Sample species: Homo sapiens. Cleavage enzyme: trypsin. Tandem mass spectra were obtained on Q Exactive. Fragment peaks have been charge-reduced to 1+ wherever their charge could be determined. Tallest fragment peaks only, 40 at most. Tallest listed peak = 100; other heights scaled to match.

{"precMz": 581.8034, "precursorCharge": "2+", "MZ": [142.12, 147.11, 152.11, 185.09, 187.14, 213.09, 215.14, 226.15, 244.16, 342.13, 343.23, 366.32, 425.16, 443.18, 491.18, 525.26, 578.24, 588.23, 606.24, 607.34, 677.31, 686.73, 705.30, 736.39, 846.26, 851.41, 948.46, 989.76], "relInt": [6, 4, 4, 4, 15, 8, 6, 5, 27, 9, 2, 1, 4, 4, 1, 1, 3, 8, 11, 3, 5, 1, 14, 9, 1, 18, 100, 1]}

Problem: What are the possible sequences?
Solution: LTPDETYVPK
Est. probability: 99%
Alternatives: none found

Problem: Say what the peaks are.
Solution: 948.46 = y8, 244.16 = y2, 851.41 = y7, 187.14 = a2, 705.30 = int(PDETYV), 606.24 = int(PDETY), 736.39 = y6, 342.13 = int(PDE), 213.09 = int(PD), 215.14 = b2, 226.15 = y2-H2O, 443.18 = int(TPDE), 185.09 = int(PD-CO), 147.11 = y1, 607.34 = y5, 343.23 = y3, 525.26 = y9(2+)

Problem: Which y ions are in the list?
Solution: y1, y2, y3, y5, y6, y7, y8 and y9.